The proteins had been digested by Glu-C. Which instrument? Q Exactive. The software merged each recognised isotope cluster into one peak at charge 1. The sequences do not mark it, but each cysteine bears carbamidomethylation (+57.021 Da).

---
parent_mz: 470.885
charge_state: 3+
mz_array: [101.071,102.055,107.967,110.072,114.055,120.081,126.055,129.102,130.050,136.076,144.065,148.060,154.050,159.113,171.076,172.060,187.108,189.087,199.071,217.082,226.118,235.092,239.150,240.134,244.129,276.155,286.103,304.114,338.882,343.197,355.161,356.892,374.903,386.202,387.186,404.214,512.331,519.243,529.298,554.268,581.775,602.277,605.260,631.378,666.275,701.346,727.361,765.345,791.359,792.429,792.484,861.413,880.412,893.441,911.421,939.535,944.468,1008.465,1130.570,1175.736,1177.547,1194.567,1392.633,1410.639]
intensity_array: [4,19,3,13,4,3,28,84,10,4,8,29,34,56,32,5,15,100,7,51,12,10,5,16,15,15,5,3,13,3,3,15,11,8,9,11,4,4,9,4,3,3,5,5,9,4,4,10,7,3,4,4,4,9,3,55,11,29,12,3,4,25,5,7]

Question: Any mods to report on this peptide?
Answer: Yes, as follows: oxidation on M8.

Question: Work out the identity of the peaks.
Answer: {"148.060": "y1 +E", "276.155": "y2 +K", "404.214": "y3 +Q", "519.243": "y4 +D", "666.275": "y5 +M(ox)", "765.345": "y6 +V", "893.441": "y7 +K", "1008.465": "y8 +D", "554.268": "y9^2+ +V", "1194.567": "y10 +S", "217.082": "b2 +SE", "304.114": "b3 +S", "130.050": "y1-H2O", "386.202": "y3-H2O", "387.186": "y3-NH3", "602.277": "y5-CH4SO", "701.346": "y6-CH4SO", "944.468": "y8-CH4SO", "1130.570": "y10-CH4SO", "1177.547": "y10-NH3", "199.071": "b2-H2O", "286.103": "b3-H2O", "727.361": "b7-H2O", "189.087": "a2", "1410.639": "precursor", "343.197": "internal-VDK", "101.071": "imm(Q)", "102.055": "imm(E)"}

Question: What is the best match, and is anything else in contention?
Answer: SESVDKVM(ox)DQKE
Confidence: 99%

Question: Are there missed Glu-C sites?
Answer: The number of missed sites is 1: after E2.

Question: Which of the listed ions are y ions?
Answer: y1, y2, y3, y4, y5, y6, y7, y8, y9 and y10.